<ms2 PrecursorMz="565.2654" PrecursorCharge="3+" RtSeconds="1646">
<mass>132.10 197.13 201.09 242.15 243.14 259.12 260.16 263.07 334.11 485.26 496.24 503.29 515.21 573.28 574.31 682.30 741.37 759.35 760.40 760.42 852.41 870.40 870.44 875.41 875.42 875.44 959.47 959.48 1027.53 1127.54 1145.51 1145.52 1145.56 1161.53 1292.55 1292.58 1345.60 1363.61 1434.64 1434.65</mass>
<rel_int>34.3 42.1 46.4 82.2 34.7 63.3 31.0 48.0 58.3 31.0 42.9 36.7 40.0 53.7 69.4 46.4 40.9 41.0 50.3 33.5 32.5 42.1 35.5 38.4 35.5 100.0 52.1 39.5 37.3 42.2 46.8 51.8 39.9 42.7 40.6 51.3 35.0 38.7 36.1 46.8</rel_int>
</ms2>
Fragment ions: 132.10 -> y1+; 260.16 -> y2+; 959.47 -> b8+; 1145.52 -> b10+; 573.28 -> b10++; 1292.55 -> b11+; 1363.61 -> b12+; 682.30 -> b12++; 1434.64 -> b13+; 242.15 -> y2-H2O+; 243.14 -> y2-NH3+; 496.24 -> b4-H2O+; 870.40 -> b7-H2O+; 1127.54 -> b10-H2O+; 1345.60 -> b12-H2O+; 334.11 -> internal ADM(+15.99)
Rank 1: EDLRSWTAADM(+15.99)AAQI [0.90]
Formula: C71H112N20O26S
Mass error: -2.0 ppm
Order not shown by the fragments: E1-A8, A9-D10

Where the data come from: Species of origin: Homo sapiens. The sample: run type: fraction series; strain: IHW09060; material: HLA-homozygous B lymphoblastoid cells; medium: RPMI with 15% fetal bovine serum and sodium pyruvate; extract: HLA-DQ-bound peptides (SPVL3 antibody affinity eluate); fraction: RP-HPLC fraction 23. The samples were not digested with a protease. Data acquired on TripleTOF 5600.